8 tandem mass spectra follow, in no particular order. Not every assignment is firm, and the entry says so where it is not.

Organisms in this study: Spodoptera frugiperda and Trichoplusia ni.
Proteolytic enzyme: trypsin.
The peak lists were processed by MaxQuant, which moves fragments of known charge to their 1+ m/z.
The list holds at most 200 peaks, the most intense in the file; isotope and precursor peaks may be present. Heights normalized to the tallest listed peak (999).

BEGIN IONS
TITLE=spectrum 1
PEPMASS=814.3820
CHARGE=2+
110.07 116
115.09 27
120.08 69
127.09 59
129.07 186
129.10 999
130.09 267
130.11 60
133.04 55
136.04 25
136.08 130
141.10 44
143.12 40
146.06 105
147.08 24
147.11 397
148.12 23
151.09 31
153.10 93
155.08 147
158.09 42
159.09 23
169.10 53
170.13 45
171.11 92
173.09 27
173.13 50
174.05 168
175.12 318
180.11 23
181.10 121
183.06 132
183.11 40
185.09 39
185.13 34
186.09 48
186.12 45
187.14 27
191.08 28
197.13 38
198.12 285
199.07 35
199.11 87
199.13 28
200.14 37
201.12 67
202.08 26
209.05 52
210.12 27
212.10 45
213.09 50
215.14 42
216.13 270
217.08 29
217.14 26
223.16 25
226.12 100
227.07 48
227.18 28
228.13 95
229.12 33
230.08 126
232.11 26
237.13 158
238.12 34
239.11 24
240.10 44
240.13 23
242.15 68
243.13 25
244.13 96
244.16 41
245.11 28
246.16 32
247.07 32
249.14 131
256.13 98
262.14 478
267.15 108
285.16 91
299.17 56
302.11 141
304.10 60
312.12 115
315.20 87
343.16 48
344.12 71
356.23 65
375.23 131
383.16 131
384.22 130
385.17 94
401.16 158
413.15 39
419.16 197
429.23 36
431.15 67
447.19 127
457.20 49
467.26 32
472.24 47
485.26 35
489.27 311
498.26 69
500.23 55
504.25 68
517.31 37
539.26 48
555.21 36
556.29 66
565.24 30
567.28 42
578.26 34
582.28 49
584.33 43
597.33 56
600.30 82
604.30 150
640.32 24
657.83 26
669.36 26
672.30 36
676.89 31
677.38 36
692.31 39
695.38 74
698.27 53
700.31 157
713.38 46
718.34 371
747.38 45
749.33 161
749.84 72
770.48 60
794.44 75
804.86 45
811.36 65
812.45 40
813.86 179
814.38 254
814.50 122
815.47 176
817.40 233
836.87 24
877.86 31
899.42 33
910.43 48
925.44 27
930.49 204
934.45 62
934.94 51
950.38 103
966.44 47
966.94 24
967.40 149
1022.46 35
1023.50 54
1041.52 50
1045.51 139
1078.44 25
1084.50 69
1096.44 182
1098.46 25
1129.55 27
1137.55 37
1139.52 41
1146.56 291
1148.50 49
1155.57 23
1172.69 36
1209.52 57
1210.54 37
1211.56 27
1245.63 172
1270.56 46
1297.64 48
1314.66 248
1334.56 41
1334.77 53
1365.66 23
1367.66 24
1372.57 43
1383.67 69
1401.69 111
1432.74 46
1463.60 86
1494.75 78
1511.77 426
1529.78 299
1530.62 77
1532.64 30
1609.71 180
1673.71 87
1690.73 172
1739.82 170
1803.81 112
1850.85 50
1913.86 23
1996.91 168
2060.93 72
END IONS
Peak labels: 147.11 y1, 262.14 y2, 375.23 y3, 489.27 y4, 604.30 y5, 718.34 y6, 817.40 y7, 930.49 y8, 1045.51 y9, 1146.56 y10, 1245.63 y11, 216.13 b2, 698.27 b6, 811.36 b7, 910.43 b8, 129.10 y1-H2O, 130.09 y1-NH3, 244.13 y2-H2O, 245.11 y2-NH3, 472.24 y4-NH3, 1129.55 y10-NH3, 1314.66 y12-H3PO4, 657.83 y12-H3PO4++, 1401.69 y13-H3PO4, 198.12 b2-H2O, 199.11 b2-NH3, 285.16 b3-H3PO4, 384.22 b4-H3PO4, 565.24 b5-H2O, 600.30 b6-H3PO4, 713.38 b7-H3PO4, 812.45 b8-H3PO4, 1041.52 b10-H3PO4, 1155.57 b11-H3PO4, 1383.67 b13-H3PO4, 814.38 parent++, 343.16 int. DNL, 344.12 int. NDN, 429.23 int. VTDL, 457.20 int. NDNL, 130.11 y1-H2O 13C, 148.12 y1 13C, 199.13 b2-H2O 13C, 217.14 b2 13C
Potential peptides:
* KSS(ph)VTDLVNDNLDK, probability 98%
Residues the ladder does not order: K1-S2

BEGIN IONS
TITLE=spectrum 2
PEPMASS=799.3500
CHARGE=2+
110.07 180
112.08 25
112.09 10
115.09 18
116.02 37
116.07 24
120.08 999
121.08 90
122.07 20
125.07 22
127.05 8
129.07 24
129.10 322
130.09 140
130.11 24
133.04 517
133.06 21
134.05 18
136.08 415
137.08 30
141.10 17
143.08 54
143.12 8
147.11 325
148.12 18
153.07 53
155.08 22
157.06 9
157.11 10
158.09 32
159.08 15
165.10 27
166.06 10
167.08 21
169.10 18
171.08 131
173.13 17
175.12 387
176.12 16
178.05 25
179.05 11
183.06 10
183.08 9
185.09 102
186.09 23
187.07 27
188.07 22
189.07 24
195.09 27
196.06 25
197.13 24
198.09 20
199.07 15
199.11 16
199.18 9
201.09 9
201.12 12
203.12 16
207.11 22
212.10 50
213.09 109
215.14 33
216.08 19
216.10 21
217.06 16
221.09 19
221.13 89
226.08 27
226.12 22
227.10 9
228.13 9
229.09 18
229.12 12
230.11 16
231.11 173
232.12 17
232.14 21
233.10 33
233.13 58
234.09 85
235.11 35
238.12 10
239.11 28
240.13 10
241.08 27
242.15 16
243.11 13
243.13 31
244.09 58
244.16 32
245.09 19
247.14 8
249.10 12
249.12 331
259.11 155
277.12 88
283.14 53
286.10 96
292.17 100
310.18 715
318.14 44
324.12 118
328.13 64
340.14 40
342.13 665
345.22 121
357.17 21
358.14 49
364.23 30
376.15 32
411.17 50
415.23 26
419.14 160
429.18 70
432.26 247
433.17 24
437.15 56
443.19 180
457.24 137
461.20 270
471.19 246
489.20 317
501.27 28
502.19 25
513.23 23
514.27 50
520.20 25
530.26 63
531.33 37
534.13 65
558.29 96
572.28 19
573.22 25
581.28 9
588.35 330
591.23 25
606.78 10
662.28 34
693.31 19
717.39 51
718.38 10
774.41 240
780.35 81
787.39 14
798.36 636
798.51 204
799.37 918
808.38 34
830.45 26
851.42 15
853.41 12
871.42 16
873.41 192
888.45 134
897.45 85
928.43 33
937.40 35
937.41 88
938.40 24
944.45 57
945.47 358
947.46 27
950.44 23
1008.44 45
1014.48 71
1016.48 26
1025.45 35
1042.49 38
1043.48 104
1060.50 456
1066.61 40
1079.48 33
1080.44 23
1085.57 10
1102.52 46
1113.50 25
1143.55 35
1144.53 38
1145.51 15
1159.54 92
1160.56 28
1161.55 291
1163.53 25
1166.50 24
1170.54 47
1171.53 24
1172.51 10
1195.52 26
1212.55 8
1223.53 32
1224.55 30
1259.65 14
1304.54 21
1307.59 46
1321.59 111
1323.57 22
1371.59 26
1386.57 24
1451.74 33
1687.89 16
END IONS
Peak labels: 175.12 y1, 345.22 y3, 432.26 y4, 531.33 y5, 588.35 y6, 717.39 y7, 774.41 y8, 888.45 y9, 945.47 y10, 1060.50 y11, 1161.55 y12, 581.28 y12++, 1321.59 y13, 277.12 b2, 437.15 b3, 157.11 y1-H2O, 158.09 y1-NH3, 415.23 y4-NH3, 871.42 y9-NH3, 928.43 y10-NH3, 1042.49 y11-H2O, 1043.48 y11-NH3, 1143.55 y12-H2O, 1144.53 y12-NH3, 572.28 y12-H2O++, 1304.54 y13-NH3, 259.11 b2-H2O, 419.14 b3-H2O, 249.12 a2, 226.08 int. GEG-H2O, 229.09 int. GNG, 244.09 int. GEG, 112.09 immonium R-NH3, 120.08 immonium F, 133.04 immonium C(cam), 121.08 immonium F 13C, 134.05 immonium C(cam) 13C, 176.12 y1 13C, 245.09 int. GEG 13C
Potential peptides:
* EFC(cam)TN(deam)GNGEGVSGIR, probability 99%
Residues the ladder does not order: E1-F2, G13-I14

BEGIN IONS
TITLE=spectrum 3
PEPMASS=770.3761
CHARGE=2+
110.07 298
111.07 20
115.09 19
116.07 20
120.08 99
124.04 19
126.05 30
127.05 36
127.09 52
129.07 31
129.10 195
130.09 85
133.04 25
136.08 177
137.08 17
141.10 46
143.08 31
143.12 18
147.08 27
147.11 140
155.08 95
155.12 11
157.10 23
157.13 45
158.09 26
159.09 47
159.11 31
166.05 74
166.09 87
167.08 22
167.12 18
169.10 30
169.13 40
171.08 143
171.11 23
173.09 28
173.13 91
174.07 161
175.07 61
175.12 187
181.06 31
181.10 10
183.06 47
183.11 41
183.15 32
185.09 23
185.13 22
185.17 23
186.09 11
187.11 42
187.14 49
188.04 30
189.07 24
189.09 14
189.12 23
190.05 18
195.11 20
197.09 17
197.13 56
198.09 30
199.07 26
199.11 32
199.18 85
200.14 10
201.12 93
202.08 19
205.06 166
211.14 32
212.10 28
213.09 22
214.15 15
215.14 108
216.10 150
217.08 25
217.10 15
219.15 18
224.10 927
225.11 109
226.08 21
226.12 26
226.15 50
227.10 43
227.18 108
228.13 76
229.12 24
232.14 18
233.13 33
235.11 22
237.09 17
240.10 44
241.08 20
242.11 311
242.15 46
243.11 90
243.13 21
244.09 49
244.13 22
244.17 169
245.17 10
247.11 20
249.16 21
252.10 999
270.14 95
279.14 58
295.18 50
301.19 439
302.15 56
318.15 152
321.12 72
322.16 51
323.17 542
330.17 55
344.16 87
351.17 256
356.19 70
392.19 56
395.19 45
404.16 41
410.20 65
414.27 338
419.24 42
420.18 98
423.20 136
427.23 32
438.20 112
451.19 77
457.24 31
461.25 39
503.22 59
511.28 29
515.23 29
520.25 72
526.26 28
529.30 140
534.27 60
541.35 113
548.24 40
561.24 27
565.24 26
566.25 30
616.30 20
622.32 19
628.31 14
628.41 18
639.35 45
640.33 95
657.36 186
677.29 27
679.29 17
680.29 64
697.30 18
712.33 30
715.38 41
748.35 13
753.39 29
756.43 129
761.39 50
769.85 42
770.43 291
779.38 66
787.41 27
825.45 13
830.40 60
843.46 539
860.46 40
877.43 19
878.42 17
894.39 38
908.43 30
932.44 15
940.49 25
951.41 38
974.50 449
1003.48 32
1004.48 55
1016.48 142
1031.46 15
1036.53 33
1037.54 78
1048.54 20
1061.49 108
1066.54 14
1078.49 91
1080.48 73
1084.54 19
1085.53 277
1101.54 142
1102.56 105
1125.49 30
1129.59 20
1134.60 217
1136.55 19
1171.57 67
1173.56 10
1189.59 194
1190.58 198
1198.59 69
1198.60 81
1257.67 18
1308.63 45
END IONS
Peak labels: 147.11 y1, 244.17 y2, 301.19 y3, 414.27 y4, 529.30 y5, 657.36 y6, 756.43 y7, 843.46 y8, 974.50 y9, 1102.56 y10, 1189.59 y11, 252.10 b3, 351.17 b4, 438.20 b5, 566.25 b6, 697.30 b7, 129.10 y1-H2O, 130.09 y1-NH3, 226.15 y2-H2O, 511.28 y5-H2O, 639.35 y6-H2O, 640.33 y6-NH3, 825.45 y8-H2O, 1084.54 y10-H2O, 1085.53 y10-NH3, 1171.57 y11-H2O, 420.18 b5-H2O, 679.29 b7-H2O, 127.05 a2, 224.10 a3, 323.17 a4, 410.20 a5, 127.09 int. GP-CO, 143.12 int. LG-CO, 155.08 int. GP, 159.11 int. VS-CO, 169.10 int. VS-H2O, 169.13 int. PV-CO, 171.11 int. LG, 187.11 int. VS, 197.13 int. PV, 198.09 int. SQ-H2O, 200.14 int. VQ-CO, 201.12 int. DL-CO, 216.10 int. SQ, 228.13 int. VQ, 229.12 int. DL, 244.09 int. QD, 318.15 int. MSV, 217.10 int. SQ 13C, 225.11 a3 13C, 245.17 y2 13C
Potential peptides:
* N(-nh3)GPVSQMSVQDLGPK, probability 70%

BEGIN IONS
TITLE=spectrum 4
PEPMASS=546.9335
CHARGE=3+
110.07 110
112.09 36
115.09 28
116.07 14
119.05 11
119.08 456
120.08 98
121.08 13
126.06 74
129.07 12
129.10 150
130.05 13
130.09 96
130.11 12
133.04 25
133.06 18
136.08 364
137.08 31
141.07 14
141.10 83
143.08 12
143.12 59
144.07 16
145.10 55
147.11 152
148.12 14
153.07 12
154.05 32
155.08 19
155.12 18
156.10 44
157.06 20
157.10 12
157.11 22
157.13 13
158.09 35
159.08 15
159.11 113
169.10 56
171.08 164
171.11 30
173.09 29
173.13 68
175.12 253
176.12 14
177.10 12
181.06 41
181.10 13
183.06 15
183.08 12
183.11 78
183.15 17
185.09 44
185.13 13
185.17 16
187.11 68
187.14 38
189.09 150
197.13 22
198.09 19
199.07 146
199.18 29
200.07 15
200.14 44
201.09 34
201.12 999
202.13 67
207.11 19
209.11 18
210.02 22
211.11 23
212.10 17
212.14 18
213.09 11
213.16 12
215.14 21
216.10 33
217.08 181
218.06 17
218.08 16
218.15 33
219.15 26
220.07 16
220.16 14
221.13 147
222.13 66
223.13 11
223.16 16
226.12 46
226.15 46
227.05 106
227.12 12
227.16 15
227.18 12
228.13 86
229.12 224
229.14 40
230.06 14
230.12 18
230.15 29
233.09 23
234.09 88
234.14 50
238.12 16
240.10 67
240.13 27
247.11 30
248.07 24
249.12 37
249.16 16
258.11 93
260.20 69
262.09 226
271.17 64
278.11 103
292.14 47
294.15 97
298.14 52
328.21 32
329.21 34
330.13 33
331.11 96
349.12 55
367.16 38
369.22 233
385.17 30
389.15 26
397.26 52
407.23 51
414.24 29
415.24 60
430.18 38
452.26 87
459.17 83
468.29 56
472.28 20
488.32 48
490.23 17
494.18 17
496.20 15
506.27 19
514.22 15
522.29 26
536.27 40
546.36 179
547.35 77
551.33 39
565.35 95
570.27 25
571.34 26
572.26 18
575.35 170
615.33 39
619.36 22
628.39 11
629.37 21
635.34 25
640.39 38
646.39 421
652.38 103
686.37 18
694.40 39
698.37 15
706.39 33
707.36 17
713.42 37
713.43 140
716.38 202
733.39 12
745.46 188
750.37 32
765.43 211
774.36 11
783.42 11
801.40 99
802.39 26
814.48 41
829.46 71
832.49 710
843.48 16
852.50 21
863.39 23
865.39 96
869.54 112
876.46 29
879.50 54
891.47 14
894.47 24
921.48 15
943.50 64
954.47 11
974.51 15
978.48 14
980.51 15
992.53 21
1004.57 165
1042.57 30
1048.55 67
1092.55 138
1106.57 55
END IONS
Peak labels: 147.11 y1, 260.20 y2, 397.26 y3, 468.29 y4, 615.33 y5, 716.38 y6, 829.46 y7, 943.50 y8, 1106.57 y9, 217.08 b2, 129.10 y1-H2O, 130.09 y1-NH3, 551.33 y5-CH4SO, 652.38 y6-CH4SO, 698.37 y6-H2O, 879.50 y8-CH4SO, 1042.57 y9-CH4SO, 199.07 b2-H2O, 298.14 b3-H2O, 385.17 b4-H2O, 514.22 b5-H2O, 189.09 a2, 110.07 immonium H, 136.08 immonium Y, 130.11 y1-H2O 13C, 137.08 immonium Y 13C, 148.12 y1 13C, 200.07 b2-H2O 13C, 218.08 b2 13C
Potential peptides:
* ESVSEYNLTM(ox)AHLK with an M+1 precursor, probability 99%
Residues the ladder does not order: E1-S2, V3-E5

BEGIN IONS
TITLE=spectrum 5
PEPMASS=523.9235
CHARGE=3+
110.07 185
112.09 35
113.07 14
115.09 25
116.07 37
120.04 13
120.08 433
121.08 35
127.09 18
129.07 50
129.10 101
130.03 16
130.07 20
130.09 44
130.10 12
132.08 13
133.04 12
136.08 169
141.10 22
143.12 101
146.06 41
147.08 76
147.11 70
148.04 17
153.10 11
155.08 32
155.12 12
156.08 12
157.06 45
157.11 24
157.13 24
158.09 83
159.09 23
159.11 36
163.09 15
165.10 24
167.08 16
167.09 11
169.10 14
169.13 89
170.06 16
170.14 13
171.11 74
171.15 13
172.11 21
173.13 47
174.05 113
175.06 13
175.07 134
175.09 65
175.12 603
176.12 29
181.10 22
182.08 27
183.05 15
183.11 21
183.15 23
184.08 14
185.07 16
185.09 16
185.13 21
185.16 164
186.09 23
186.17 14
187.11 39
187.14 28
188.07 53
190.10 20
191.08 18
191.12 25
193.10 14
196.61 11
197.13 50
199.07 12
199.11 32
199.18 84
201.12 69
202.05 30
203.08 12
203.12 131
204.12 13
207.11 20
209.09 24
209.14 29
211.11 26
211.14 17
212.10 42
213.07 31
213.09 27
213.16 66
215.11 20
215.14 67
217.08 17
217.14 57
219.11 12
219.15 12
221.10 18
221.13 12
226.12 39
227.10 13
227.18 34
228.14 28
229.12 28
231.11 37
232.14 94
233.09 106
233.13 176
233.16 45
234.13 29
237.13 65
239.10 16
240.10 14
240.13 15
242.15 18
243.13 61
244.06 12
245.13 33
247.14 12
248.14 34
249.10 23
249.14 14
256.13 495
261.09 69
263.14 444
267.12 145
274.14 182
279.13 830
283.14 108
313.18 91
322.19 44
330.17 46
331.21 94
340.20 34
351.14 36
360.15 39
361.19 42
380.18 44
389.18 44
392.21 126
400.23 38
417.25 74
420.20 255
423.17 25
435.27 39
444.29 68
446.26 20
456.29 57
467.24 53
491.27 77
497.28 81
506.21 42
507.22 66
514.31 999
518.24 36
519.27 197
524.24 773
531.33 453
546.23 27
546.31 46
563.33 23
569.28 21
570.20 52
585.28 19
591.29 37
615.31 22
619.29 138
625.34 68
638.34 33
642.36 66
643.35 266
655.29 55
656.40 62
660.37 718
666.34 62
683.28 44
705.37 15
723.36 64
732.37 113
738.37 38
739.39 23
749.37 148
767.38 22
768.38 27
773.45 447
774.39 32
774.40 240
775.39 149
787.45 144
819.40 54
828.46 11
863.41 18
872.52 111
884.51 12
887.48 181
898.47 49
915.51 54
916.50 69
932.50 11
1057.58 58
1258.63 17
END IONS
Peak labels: 175.12 y1, 417.25 y3, 514.31 y4, 643.35 y5, 774.39 y6, 887.48 y7, 1057.58 y9, 570.20 b4, 683.28 b5, 157.11 y1-H2O, 158.09 y1-NH3, 400.23 y3-NH3, 497.28 y4-NH3, 625.34 y5-H2O, 313.18 y5-H2O++, 1258.63 y10-NH3, 231.11 b2-CH4SO, 619.29 b5-CH4SO, 732.37 b6-CH4SO, 863.41 b7-CH4SO, 267.12 a2, 655.29 a5, 340.20 int. PNK, 389.18 int. W(diox)GL, 423.17 int. FW(diox)G, 112.09 immonium R-NH3, 120.08 immonium F, 159.09 immonium W, 121.08 immonium F 13C, 176.12 y1 13C
Potential peptides:
* M(ox)FW(diox)GLIMEPNKR, probability 85%
Residues the ladder does not order: M1-W3, N10-K11

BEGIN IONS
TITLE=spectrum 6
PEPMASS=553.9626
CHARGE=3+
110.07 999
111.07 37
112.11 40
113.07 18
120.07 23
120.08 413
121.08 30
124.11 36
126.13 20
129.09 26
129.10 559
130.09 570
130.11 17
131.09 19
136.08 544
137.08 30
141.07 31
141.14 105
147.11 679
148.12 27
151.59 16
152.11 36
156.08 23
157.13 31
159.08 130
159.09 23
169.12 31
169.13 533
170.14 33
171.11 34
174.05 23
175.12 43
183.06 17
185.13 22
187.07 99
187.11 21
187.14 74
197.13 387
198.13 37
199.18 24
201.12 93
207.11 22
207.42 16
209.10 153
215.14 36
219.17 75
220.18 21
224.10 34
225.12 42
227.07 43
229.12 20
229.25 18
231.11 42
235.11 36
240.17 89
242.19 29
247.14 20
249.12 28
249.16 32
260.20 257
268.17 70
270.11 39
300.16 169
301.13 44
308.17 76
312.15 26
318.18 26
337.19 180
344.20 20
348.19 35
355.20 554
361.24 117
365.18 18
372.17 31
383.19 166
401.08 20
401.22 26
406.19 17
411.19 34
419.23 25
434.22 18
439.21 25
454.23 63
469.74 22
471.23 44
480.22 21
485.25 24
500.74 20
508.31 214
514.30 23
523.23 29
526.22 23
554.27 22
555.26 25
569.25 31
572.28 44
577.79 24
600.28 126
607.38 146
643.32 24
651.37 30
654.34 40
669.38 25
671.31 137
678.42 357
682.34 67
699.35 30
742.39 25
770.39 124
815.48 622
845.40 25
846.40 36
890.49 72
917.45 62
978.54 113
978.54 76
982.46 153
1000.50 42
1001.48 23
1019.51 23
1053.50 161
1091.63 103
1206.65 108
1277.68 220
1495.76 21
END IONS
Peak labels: 147.11 y1, 260.20 y2, 361.24 y3, 508.31 y4, 607.38 y5, 678.42 y6, 815.48 y7, 978.54 y8, 1091.63 y9, 1206.65 y10, 1277.68 y11, 187.07 b2, 270.11 b3, 383.19 b4, 454.23 b5, 569.25 b6, 682.34 b7, 845.40 b8, 982.46 b9, 1053.50 b10, 129.10 y1-H2O, 130.09 y1-NH3, 242.19 y2-H2O, 365.18 b4-H2O, 1495.76 b14-H2O, 159.08 a2, 355.20 a4, 654.34 a7, 157.13 int. IA-CO, 169.13 int. T(-h2o)I-CO, 171.11 int. AV, 185.13 int. IA, 187.14 int. TL-CO, 197.13 int. T(-h2o)I, 201.12 int. DI-CO, 209.10 int. HA, 215.14 int. TL, 229.12 int. DI, 231.11 int. FT-H2O, 247.14 int. VF, 249.12 int. FT, 268.17 int. AT(-h2o)I, 300.16 int. IAD, 301.13 int. YH, 308.17 int. HAV, 318.18 int. AVF, 348.19 int. VFT, 372.17 int. YHA, 419.23 int. AVFT, 471.23 int. YHAV, 485.25 int. IYHA, 110.07 immonium H, 120.08 immonium F, 136.08 immonium Y, 111.07 immonium H 13C, 121.08 immonium F 13C, 130.11 y1-H2O 13C, 131.09 y1-NH3 13C, 137.08 immonium Y 13C, 148.12 y1 13C, 170.14 int. T(-h2o)I-CO 13C, 198.13 int. T(-h2o)I 13C
Potential peptides:
* DAT(-h2o)IADIYHAVFTLK, probability 75%
* D(-h2o)ATIADIYHAVFTLK, probability 10%
Same sequence; the site is what is uncertain.

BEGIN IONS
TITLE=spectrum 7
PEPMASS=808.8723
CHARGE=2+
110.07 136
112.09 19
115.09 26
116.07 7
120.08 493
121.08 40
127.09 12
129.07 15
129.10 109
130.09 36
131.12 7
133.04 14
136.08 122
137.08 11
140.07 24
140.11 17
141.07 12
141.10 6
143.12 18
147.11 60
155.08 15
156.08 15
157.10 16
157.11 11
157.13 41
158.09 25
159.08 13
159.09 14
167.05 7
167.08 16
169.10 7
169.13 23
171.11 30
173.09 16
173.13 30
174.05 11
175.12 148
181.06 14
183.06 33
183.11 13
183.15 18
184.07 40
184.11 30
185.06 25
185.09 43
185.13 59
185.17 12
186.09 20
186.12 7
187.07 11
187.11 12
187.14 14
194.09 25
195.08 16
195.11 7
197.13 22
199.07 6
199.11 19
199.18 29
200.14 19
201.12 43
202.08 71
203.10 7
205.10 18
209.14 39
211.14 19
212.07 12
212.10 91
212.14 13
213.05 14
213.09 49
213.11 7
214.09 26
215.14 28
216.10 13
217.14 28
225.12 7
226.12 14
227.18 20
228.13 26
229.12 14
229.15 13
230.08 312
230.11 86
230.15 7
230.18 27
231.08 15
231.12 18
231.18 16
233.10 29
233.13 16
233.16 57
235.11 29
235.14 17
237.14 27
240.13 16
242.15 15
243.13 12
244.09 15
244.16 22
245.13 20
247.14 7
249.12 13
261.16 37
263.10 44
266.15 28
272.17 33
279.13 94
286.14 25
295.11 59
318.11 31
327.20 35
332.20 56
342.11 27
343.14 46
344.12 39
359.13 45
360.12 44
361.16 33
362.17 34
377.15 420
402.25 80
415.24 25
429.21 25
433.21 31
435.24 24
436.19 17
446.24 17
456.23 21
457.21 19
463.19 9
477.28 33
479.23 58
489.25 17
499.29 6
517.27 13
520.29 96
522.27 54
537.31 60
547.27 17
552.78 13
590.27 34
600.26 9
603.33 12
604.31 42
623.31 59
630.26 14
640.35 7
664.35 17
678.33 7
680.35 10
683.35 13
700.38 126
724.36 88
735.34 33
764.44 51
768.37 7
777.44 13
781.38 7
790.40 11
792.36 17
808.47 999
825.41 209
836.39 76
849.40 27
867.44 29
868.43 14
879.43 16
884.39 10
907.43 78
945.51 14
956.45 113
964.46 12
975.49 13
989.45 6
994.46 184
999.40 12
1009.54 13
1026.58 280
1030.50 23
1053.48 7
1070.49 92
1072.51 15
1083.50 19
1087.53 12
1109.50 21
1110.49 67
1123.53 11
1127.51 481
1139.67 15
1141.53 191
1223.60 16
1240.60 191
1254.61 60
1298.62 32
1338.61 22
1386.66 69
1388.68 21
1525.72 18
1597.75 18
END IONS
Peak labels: 279.13 y2, 435.24 y3, 522.27 y4, 623.31 y5, 724.36 y6, 825.41 y7, 956.45 y8, 1070.49 y9, 1127.51 y10, 1240.60 y11, 230.08 b2, 377.15 b3, 1338.61 b12, 1109.50 y10-H2O, 1110.49 y10-NH3, 212.07 b2-H2O, 213.05 b2-NH3, 359.13 b3-H2O, 360.12 b3-NH3, 202.08 a2, 143.12 int. LG-CO, 171.11 int. LG, 185.09 int. TT-H2O, 203.10 int. TT, 205.10 int. MT-CO, 233.10 int. MT, 233.16 int. FL-CO, 235.11 int. DF-CO, 261.16 int. FL, 263.10 int. DF, 433.21 int. DFLG, 446.24 int. TTSR, 112.09 immonium R-NH3, 120.08 immonium F, 136.08 immonium Y, 121.08 immonium F 13C, 137.08 immonium Y 13C
Potential peptides:
* NDFLGNMTTTSRPY, probability 99%
Cleavage: one end was not made by the enzyme | Residues the ladder does not order: N1-D2, P13-Y14

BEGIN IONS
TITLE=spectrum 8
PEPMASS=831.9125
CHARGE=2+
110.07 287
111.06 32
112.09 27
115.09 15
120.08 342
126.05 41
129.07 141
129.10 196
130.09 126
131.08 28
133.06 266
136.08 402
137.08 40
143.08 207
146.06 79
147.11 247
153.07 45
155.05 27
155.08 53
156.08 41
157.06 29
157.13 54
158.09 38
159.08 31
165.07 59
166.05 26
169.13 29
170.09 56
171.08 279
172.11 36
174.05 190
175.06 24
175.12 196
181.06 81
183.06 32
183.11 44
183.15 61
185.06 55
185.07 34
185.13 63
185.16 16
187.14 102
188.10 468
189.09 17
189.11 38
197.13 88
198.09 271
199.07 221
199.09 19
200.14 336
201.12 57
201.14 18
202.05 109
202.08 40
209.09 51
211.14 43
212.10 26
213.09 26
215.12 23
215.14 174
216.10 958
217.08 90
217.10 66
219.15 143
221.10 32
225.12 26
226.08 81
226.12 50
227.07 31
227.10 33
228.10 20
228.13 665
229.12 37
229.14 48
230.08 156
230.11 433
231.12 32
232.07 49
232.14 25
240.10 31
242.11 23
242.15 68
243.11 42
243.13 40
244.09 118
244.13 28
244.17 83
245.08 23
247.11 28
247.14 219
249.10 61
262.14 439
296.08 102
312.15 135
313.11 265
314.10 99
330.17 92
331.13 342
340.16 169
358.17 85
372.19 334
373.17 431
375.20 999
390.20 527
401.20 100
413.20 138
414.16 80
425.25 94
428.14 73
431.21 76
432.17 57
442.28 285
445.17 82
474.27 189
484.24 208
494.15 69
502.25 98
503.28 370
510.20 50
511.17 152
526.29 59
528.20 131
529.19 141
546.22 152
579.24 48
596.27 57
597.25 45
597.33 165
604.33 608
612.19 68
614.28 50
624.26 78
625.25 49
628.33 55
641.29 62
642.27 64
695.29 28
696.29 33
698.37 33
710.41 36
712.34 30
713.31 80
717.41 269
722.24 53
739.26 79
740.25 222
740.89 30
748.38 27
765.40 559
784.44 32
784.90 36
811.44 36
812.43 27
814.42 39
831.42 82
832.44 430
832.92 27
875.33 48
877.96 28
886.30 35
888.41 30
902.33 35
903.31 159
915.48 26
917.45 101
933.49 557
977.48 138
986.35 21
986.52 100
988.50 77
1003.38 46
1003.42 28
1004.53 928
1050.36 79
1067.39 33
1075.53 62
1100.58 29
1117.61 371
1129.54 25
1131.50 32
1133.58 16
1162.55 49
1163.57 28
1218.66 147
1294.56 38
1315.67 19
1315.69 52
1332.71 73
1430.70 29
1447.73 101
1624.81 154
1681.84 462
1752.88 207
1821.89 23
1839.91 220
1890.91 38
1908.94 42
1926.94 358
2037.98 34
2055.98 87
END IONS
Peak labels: 147.11 y1, 262.14 y2, 390.20 y3, 503.28 y4, 604.33 y5, 717.41 y6, 933.49 y8, 1004.53 y9, 1117.61 y10, 1218.66 y11, 1332.71 y12, 1447.73 y13, 216.10 b2, 331.13 b3, 445.17 b4, 546.22 b5, 129.10 y1-H2O, 130.09 y1-NH3, 244.13 y2-H2O, 372.19 y3-H2O, 373.17 y3-NH3, 915.48 y8-H2O, 986.52 y9-H2O, 1100.58 y10-NH3, 1315.67 y12-NH3, 1430.70 y13-NH3, 198.09 b2-H2O, 199.07 b2-NH3, 313.11 b3-H2O, 314.10 b3-NH3, 428.14 b4-NH3, 528.20 b5-H2O, 529.19 b5-NH3, 641.29 b6-H2O, 642.27 b6-NH3, 713.31 b7-NH3, 188.10 a2, 157.13 int. LA-CO, 185.13 int. LA, 187.14 int. TL-CO, 189.09 int. TD-CO, 197.13 int. TL-H2O, 201.12 int. DI-CO, 202.08 int. DN-CO, 215.14 int. TL, 217.08 int. TD, 229.12 int. DI, 230.08 int. DN, 242.15 int. IQ, 244.09 int. QD, 312.15 int. TDI-H2O, 330.17 int. TDI, 401.20 int. LATD, 431.21 int. TDIT, 189.11 a2 13C, 199.09 b2-H2O 13C, 217.10 b2 13C
Potential peptides:
* NTDNTLATDITIQDK, probability 99%
Cleavage: one end was not made by the enzyme | Residues the ladder does not order: N1-T2, T8-D9